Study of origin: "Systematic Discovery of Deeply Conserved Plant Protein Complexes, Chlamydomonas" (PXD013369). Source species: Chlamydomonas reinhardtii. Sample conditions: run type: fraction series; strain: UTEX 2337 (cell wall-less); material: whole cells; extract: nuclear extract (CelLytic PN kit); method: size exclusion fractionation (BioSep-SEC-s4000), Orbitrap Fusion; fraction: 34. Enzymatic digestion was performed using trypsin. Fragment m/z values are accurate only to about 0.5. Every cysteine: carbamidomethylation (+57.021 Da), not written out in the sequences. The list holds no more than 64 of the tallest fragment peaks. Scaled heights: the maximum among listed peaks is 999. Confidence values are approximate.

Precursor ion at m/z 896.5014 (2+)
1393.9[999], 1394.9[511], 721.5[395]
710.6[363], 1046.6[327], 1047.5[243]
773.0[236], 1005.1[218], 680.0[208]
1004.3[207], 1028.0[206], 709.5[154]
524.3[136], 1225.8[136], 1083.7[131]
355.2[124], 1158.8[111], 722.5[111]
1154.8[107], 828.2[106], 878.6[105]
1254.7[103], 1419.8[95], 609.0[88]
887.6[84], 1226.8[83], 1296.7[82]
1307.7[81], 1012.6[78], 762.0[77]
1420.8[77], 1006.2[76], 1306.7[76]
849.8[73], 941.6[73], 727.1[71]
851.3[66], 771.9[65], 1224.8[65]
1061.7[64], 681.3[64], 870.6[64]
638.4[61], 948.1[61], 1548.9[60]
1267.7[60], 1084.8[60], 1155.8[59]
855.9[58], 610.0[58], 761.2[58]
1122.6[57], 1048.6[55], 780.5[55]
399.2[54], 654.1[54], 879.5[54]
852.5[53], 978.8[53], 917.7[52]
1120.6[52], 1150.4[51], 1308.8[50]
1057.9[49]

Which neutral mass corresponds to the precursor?
It comes to 1790.988 Da, via (m/z − 1.00728) × 2.

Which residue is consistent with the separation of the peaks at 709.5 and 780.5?
Spacing 71.0 -> alanine (A), residue mass 71.0.

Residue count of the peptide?
It has 22 residues.

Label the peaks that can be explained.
{"y10": 870.6, "y11 +A": 941.6, "y12 +A": 1012.6, "y13 +A": 1083.7, "y14 +A": 1154.8, "y15 +A": 1225.8, "y16 +A": 1296.7, "y17 +P": 1393.9, "b5": 399.2, "b8 +PAA": 638.4, "b9 +A": 709.5, "b10 +A": 780.5, "b14": 1122.6, "b20": 1548.9, "precursor-18^2": 887.6, "y13 iso1": 1084.8, "y14 iso1": 1155.8, "y15 iso1": 1226.8, "y17 iso1": 1394.9}

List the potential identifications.
#1 AGAAKPAAAAAATVAAAAAAPK: confident